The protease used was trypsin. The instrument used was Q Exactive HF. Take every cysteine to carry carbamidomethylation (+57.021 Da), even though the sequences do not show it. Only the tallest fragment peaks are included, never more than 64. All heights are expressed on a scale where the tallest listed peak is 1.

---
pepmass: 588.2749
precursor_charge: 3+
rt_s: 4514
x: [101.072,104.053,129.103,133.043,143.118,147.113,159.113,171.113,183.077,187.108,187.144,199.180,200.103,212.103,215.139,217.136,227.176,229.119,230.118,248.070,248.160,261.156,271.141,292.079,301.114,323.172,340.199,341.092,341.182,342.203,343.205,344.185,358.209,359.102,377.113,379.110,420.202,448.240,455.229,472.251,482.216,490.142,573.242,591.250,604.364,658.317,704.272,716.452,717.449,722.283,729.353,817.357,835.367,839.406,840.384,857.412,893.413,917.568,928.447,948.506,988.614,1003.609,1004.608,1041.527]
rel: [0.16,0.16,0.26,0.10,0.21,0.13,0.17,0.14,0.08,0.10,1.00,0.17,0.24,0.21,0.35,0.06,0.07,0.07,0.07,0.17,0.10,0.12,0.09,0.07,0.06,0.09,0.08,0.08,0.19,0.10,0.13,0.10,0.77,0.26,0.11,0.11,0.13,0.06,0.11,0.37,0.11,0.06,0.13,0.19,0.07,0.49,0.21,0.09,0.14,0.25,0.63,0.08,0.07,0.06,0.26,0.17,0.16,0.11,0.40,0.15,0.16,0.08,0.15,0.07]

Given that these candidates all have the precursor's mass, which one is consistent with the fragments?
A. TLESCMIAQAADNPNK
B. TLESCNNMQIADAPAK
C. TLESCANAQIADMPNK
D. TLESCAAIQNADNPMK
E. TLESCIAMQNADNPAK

Option A, TLESCMIAQAADNPNK.

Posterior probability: 0.99
Explained peaks:
mz,ion
101.072,Q immonium
104.053,M immonium
129.103,y(1)-H2O
133.043,C(cam) immonium
147.113,y(1)
187.144,a(2)
200.103,internal-AQ
212.103,internal-NP
215.139,b(2)
248.070,internal-SC
261.156,y(2)
271.141,internal-AQA
292.079,internal-CM
301.114,internal-ADN
340.199,y(3)-H2O
341.182,y(3)-NH3
344.185,b(3)
358.209,y(3)
359.102,internal-ESC-H2O
377.113,internal-ESC
379.110,internal-SCM
420.202,y(8)-H2O 2+
455.229,y(4)-NH3
472.251,y(4)
591.250,b(5)
658.317,y(6)
704.272,b(6)-H2O
722.283,b(6)
729.353,y(7)
817.357,b(7)-H2O
835.367,b(7)
839.406,y(8)-H2O
840.384,y(8)-NH3
857.412,y(8)
928.447,y(9)
1041.527,y(10)